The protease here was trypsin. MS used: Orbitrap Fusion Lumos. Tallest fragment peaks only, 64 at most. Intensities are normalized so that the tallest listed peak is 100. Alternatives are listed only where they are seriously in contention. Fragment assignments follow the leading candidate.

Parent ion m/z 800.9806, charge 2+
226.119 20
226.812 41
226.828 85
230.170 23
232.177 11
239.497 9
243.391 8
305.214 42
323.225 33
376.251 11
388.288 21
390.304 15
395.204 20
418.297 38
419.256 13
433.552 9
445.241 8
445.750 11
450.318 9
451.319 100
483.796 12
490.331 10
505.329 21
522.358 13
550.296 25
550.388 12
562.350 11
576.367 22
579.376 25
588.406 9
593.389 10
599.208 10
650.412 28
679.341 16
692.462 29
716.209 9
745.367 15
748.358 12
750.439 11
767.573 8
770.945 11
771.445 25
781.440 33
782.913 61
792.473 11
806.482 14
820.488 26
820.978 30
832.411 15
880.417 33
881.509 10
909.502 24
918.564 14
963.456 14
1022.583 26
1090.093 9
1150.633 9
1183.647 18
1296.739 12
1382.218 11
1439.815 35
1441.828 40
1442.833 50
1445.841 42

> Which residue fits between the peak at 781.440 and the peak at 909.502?
They sit 128.062 apart, and that matches glutamine (Q) (residue mass 128.059).

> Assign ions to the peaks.
305.214,whole tag
390.304,a1
418.297,b1
451.319,y1
505.329,b2
562.350,y2-17
579.376,y2
692.462,y3
781.440,b4
792.473,precursor-17^2+
881.509,a5
909.502,b5
1022.583,b6
1150.633,b7

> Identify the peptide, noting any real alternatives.
(tmtpro)-LSFEQLQK(tmtpro) (99%)